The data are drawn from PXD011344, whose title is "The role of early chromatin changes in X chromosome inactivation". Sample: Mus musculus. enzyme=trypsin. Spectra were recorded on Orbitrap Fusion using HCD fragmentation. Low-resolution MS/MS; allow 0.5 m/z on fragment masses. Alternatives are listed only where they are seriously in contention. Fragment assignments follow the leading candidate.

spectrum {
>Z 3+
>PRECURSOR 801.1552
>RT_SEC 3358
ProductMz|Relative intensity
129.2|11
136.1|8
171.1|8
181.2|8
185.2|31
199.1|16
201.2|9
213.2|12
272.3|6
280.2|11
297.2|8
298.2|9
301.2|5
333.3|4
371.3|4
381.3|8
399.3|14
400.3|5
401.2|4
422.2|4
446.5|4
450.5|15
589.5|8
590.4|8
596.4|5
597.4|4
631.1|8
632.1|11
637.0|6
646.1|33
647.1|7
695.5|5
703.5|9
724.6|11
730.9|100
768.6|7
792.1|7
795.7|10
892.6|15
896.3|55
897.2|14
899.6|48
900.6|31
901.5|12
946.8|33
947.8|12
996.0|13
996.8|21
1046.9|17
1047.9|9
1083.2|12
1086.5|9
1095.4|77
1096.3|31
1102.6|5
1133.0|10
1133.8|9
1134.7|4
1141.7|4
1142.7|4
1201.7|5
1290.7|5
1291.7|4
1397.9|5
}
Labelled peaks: y21+++ = 730.9, y21++ = 1095.4, y17++ = 896.3, y9 = 899.6, y18++ = 946.8, a2 = 185.2, y9 M+1 = 900.6, y20++ = 1046.9, y9++ = 450.5, y19++ = 996.0, b2 = 213.2, y1-H2O = 129.2, y7 = 703.5, b12++ = 631.1, b13++ = 695.5, y13 = 1397.9, y3 = 333.3, y22-H2O++ = 1142.7, y4 = 446.5, y11 = 1141.7
Ranking:
1. VIPTVTPAKPKQEIPVLGSISVK (confidence 99%)
Mods: none; Chemical formula: C111H193N27O31; Monoisotopic mass: 2400.4356 Da; Precursor error: +3.4 ppm; Matched intensity: 54%; Protein: Zinc finger protein 318 (Znf318, Q99PP2); Organism: Mus musculus